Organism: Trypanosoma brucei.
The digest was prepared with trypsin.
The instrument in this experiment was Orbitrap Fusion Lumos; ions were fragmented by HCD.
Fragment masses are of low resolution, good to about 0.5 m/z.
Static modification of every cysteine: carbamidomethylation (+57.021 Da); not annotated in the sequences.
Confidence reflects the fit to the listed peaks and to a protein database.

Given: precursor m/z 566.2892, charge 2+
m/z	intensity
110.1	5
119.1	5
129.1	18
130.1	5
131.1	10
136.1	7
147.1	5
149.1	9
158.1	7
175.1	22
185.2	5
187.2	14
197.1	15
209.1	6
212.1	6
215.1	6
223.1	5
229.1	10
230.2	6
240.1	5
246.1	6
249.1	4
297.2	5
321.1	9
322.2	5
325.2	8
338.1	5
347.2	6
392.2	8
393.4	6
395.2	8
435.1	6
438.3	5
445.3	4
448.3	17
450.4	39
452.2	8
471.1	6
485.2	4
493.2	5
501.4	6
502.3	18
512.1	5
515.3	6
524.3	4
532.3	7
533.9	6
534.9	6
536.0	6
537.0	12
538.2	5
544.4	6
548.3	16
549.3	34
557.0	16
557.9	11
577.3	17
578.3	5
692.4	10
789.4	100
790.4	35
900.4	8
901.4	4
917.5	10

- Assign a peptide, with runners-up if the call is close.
  LTQPDETTAR [secure, 99%]

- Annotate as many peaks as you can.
  y1-NH3 (158.1) | y1 (175.1) | a2 (187.2) | b2-H2O (197.1) | b2 (215.1) | y2-NH3 (229.1) | y2 (246.1) | b3-H2O (325.2) | y3 (347.2) | y7 2+ (395.2) | y4 (448.3) | y8-H2O 2+ (450.4) | b5-NH3 (538.2) | y5 (577.3) | y5 isotope (578.3) | y6 (692.4) | y7 (789.4) | y7 isotope (790.4) | y8-NH3 (900.4) | y8-NH3 isotope (901.4) | y8 (917.5)

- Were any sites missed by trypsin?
  No, none.